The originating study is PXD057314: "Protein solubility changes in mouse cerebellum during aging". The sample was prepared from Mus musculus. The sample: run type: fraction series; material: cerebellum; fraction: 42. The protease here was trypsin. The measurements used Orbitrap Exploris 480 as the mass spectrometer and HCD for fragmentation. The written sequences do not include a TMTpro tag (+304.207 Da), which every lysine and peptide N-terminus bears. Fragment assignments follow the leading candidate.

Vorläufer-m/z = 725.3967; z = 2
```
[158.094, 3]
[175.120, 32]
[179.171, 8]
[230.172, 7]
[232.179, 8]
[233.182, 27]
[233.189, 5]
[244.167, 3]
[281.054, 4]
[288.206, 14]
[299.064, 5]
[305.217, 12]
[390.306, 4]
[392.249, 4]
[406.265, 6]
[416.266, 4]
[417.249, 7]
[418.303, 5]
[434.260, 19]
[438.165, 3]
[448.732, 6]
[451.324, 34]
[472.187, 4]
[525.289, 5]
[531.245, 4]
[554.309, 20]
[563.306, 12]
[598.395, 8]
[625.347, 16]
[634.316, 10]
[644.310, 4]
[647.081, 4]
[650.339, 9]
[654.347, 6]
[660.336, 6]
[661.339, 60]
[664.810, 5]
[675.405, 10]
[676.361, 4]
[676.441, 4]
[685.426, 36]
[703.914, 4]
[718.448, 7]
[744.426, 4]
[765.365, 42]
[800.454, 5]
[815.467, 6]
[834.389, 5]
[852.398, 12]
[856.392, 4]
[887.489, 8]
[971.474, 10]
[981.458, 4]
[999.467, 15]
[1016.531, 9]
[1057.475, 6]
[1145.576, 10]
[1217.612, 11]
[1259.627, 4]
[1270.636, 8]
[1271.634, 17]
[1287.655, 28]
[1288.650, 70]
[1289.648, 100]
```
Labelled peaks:
451.324  y1 +K
598.395  y2 +F
685.426  y3 +S
800.454  y4 +D
887.489  y5 +S
1016.531  y6 +E
434.260  b1 +E
563.306  b2 +E
650.339  b3 +S
765.365  b4 +D
852.398  b5 +S
999.467  b6 +F
834.389  b5-H2O
981.458  b6-H2O
406.265  a1
971.474  a6
305.217  whole tag
Shortlist:
1. EESDSFK: 99%
PTMs: only the fixed ones; Molecular formula: C51[13C]14H102N10[15N]4O22; Calculated monoisotopic mass: 1448.7644 Da; Precursor error: +9.9 ppm; Bonds covered: 6 of 6; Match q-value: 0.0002; From protein: Remodeling and spacing factor 1 (Rsf1, E9PWW9); Protein positions: 315-321; Measured neutral mass: 1448.779 Da; Stretches of unproven order: none